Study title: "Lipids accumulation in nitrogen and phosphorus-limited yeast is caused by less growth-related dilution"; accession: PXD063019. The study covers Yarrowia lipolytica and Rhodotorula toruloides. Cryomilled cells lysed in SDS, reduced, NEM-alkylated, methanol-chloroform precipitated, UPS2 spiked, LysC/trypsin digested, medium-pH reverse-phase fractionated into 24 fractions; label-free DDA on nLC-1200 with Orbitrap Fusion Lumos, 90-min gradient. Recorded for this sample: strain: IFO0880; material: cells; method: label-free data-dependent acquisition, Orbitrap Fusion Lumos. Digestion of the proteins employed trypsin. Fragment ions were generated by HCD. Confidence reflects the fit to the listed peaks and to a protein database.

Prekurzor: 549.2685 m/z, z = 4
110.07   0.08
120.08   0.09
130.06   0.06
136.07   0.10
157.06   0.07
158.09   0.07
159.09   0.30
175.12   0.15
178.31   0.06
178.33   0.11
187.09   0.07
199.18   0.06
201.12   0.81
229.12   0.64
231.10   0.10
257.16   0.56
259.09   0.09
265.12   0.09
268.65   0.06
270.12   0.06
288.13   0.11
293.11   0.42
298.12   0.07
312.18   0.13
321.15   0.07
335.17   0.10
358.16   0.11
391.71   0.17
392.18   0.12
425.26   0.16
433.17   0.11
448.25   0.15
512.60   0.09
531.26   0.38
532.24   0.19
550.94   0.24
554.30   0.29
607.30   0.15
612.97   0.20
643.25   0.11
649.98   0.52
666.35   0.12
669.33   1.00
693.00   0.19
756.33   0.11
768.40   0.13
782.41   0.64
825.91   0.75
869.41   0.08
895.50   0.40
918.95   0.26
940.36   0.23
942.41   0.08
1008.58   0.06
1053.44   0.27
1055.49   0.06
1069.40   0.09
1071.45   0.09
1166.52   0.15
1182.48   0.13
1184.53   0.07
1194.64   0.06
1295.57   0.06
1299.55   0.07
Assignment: VEEWDGFHDAILIDELHR
How sure: very strong, 99%
Chemical formula: C99H144N26O31; Precursor error: -1.9 ppm; Bonds covered: 14 of 17; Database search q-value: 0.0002; Precursor neutral mass: 2193.045 Da; Stretches of unproven order: V1-E2, G6-F7, D9-A10
Assigned peaks: y1 = 175.12 | y2 = 312.18 | y3 = 425.26 | y4 = 554.30 | y5 = 669.33 | y5^2 = 335.17 | y6 = 782.41 | y6^2 = 391.71 | y7 = 895.50 | y7^2 = 448.25 | y8 = 1008.58 | y10 = 1194.64 | y11^2 = 666.35 | y13^2 = 768.40 | y13^3 = 512.60 | y14^2 = 825.91 | y14^3 = 550.94 | y15^2 = 918.95 | y15^3 = 612.97 | b2 = 229.12 | b3 = 358.16 | b11 = 1299.55 | y1-NH3 = 158.09 | y4-H2O^2 = 268.65 | a2 = 201.12 | int. EE-CO = 231.10 | int. EE = 259.09 | imm H = 110.07 | imm F = 120.08 | imm W = 159.09